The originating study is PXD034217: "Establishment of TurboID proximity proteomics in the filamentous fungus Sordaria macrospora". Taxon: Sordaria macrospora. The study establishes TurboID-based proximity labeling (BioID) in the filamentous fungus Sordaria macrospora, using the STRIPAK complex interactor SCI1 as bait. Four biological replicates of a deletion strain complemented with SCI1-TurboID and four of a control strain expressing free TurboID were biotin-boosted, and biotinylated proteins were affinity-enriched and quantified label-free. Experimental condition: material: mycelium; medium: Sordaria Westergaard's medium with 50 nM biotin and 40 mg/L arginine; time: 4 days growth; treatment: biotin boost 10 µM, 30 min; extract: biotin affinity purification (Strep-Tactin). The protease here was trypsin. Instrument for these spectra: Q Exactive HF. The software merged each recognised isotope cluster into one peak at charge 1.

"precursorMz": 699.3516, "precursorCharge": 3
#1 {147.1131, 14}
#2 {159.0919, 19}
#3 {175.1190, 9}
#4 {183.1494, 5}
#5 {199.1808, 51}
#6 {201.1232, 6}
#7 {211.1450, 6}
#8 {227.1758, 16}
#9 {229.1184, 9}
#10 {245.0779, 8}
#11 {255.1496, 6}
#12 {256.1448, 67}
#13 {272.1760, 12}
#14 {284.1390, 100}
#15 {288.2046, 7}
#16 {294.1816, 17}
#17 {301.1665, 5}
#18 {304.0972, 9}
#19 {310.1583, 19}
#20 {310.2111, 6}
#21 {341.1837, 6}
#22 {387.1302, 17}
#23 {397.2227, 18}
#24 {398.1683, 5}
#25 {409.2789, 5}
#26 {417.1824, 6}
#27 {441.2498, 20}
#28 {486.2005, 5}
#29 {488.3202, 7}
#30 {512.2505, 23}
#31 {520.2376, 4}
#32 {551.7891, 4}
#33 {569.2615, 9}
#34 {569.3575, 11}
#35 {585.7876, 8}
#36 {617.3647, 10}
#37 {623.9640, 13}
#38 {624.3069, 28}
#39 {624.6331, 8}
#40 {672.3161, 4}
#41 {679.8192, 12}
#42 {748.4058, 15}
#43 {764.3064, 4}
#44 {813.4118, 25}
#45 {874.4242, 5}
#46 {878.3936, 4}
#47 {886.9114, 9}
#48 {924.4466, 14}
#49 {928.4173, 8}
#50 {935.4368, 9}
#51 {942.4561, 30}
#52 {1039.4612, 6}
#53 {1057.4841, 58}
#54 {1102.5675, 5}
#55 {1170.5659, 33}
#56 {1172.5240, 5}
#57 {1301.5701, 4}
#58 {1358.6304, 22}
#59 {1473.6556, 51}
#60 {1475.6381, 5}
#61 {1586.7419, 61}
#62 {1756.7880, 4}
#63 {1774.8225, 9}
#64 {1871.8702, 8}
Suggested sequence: LLPWLDGMLDEDEKFFK, high, 99%
Modified residues: none; Calculated mass: 2095.0336 Da; Error: -0.3 ppm; Source protein: Fructose-bisphosphate aldolase (SMACR_08213, A0A8S8ZDL3); Position in protein: 118-134; Taxon: Sordaria macrospora; Neutral mass: 2095.033 Da; Stretches of unproven order: G7-M8, D12-K14
Assignments:
#1 {147.1131, 14} y1
#2 {159.0919, 19} imm. W
#3 {175.1190, 9} unknown
#4 {183.1494, 5} LP-CO internal
#5 {199.1808, 51} a2
#6 {201.1232, 6} LD-CO internal
#7 {211.1450, 6} LP internal
#8 {227.1758, 16} b2
#9 {229.1184, 9} LD internal
#10 {245.0779, 8} DE internal
#11 {255.1496, 6} unknown
#12 {256.1448, 67} PW-CO internal
#13 {272.1760, 12} unknown
#14 {284.1390, 100} PW internal
#15 {288.2046, 7} unknown
#16 {294.1816, 17} y2
#17 {301.1665, 5} unknown
#18 {304.0972, 9} DGM internal
#19 {310.1583, 19} unknown
#20 {310.2111, 6} unknown
#21 {341.1837, 6} y5-NH3(2+)
#22 {387.1302, 17} unknown
#23 {397.2227, 18} LPW internal
#24 {398.1683, 5} unknown
#25 {409.2789, 5} unknown
#26 {417.1824, 6} LDGM internal
#27 {441.2498, 20} y3
#28 {486.2005, 5} unknown
#29 {488.3202, 7} unknown
#30 {512.2505, 23} PWLD internal
#31 {520.2376, 4} y8-H2O(2+)
#32 {551.7891, 4} unknown
#33 {569.2615, 9} unknown
#34 {569.3575, 11} unknown
#35 {585.7876, 8} y9(2+)
#36 {617.3647, 10} unknown
#37 {623.9640, 13} y15(3+)
#38 {624.3069, 28} unknown
#39 {624.6331, 8} unknown
#40 {672.3161, 4} unknown
#41 {679.8192, 12} y11(2+)
#42 {748.4058, 15} unknown
#43 {764.3064, 4} unknown
#44 {813.4118, 25} y6
#45 {874.4242, 5} unknown
#46 {878.3936, 4} y14-NH3(2+)
#47 {886.9114, 9} y14(2+)
#48 {924.4466, 14} y7-H2O
#49 {928.4173, 8} unknown
#50 {935.4368, 9} y15(2+)
#51 {942.4561, 30} y7
#52 {1039.4612, 6} unknown
#53 {1057.4841, 58} y8
#54 {1102.5675, 5} unknown
#55 {1170.5659, 33} y9
#56 {1172.5240, 5} unknown
#57 {1301.5701, 4} unknown
#58 {1358.6304, 22} y11
#59 {1473.6556, 51} y12
#60 {1475.6381, 5} unknown
#61 {1586.7419, 61} y13
#62 {1756.7880, 4} unknown
#63 {1774.8225, 9} unknown
#64 {1871.8702, 8} unknown